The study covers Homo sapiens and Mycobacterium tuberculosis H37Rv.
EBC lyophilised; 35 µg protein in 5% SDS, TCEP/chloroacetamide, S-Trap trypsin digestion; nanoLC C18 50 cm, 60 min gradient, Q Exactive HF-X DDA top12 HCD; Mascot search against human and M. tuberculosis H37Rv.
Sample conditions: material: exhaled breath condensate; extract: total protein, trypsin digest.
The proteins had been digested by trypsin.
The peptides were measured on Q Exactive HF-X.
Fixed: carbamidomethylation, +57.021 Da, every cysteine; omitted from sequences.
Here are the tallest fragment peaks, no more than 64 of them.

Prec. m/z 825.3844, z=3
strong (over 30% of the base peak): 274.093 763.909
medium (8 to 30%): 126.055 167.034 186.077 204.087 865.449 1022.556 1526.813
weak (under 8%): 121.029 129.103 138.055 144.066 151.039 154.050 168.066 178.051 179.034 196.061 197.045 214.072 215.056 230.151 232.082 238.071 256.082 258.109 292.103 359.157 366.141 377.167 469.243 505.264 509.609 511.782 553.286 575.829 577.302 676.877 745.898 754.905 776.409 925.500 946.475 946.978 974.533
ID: no confident match